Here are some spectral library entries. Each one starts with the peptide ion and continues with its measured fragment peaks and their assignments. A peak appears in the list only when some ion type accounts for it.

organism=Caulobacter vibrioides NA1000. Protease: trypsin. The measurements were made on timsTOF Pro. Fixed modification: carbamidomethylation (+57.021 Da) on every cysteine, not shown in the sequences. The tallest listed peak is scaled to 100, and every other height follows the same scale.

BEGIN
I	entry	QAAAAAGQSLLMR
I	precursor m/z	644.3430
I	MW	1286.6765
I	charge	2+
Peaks
(325.15,42) <b4-NH3>, (342.18,12) <b4>, (395.21,10) <b5-H2O>, (396.19,12) <b5-NH3>
(524.24,8) <b7-NH3>, (619.36,10) <y5>, (635.33,75) <parent-H2O^2+>, (804.44,100) <y7>
(875.48,21) <y8>, (946.52,36) <y9>, (1017.55,38) <y10>, (1088.58,37) <y11>
END
Match probability: 99%

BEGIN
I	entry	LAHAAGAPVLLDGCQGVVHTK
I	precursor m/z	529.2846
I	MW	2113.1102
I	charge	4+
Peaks
(239.11,6) <internal-HT>, (322.19,11) <b3>, (365.23,5) <a4>, (367.21,11) <y3-H2O>
(385.22,10) <y3>, (393.22,19) <b4>, (464.26,6) <b5>, (484.29,20) <y4>
(493.25,5) <y9^2+>, (521.28,23) <b6>, (564.32,21) <a7>, (574.31,5) <b7-H2O>
(592.32,100) <b7>, (622.37,7) <y6-H2O>, (640.38,33) <y6>, (689.37,12) <b8>
(751.41,15) <y7-NH3>, (768.44,11) <y7>, (788.44,28) <b9>, (928.46,5) <y8>
(985.49,10) <y9>, (1100.52,23) <y10>, (1213.61,15) <y11>, (1326.68,8) <y12>
(1522.81,4) <y14>
END
Match probability: 99%